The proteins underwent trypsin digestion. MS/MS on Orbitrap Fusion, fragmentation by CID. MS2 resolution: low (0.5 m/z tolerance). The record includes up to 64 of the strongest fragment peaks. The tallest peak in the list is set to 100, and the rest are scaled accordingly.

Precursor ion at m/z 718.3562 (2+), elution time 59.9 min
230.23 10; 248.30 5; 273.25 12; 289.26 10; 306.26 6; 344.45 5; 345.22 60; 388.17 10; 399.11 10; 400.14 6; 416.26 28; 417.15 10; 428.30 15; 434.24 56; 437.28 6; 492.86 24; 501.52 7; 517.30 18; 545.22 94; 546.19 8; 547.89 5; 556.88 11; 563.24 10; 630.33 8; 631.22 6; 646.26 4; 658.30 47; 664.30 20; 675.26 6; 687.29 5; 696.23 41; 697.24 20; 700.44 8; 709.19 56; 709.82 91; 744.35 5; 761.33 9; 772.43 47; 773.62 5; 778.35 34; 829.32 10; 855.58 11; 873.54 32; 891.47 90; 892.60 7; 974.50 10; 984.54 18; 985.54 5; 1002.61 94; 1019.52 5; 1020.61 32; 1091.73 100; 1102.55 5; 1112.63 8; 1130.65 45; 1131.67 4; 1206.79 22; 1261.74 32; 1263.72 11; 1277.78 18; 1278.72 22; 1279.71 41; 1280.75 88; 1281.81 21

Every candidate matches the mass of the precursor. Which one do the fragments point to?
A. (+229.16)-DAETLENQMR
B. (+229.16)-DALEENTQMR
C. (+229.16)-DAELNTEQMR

Answer: C

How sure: near certain
Fragment ions: 289.26 y2-NH3+; 306.26 y2+; 345.22 b1+; 388.17 a2+; 416.26 b2+; 417.15 b2+ M+1; 434.24 y3+; 517.30 a3+; 545.22 b3+; 546.19 b3+ M+1; 563.24 y4+; 630.33 a4+; 646.26 y5-H2O+; 658.30 b4+; 664.30 y5+; 709.19 p-H2O++; 744.35 a5+; 761.33 y6-NH3+; 772.43 b5+; 773.62 b5+ M+1; 778.35 y6+; 855.58 b6-H2O+; 873.54 b6+; 891.47 y7+; 892.60 y7+ M+1; 974.50 a7+; 984.54 b7-H2O+; 1002.61 b7+; 1020.61 y8+; 1091.73 y9+; 1102.55 a8+; 1112.63 b8-H2O+; 1130.65 b8+; 1131.67 b8+ M+1; 1261.74 b9+